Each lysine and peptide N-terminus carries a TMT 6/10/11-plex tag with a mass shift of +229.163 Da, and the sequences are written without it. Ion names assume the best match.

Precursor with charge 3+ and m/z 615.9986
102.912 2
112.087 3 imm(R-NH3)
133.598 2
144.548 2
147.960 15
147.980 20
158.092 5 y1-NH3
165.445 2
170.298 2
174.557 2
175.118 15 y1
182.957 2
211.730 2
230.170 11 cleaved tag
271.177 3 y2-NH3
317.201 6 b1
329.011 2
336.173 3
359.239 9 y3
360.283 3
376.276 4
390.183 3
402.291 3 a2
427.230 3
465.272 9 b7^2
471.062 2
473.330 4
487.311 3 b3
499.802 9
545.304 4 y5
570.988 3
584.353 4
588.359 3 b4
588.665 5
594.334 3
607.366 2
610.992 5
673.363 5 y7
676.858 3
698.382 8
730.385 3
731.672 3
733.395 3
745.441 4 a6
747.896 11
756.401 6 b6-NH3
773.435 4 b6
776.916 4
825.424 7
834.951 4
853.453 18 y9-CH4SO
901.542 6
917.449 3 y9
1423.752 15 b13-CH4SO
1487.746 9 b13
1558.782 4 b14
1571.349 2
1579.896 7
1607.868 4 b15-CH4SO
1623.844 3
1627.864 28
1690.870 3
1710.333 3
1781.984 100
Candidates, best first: {"SIGTANRPM(ox)GAGEALR": "high, 99%"}
Precursor error: +0.5 ppm | Share of listed intensity explained: 32% | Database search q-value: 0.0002 | Protein match: Interleukin enhancer binding factor 3 (ILF3, A0A8C0Z167) | Location: 258-273 | Order not fixed by the main ion series: I2-G3, A5-N6, P8-M9, G10-A11, G12-E13

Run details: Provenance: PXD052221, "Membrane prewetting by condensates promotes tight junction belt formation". The biological source of the sample is Canis lupus familiaris. Recorded for this sample: strain: MDCK-II. Peptides were produced with trypsin as the protease. Measured on Orbitrap Fusion Lumos.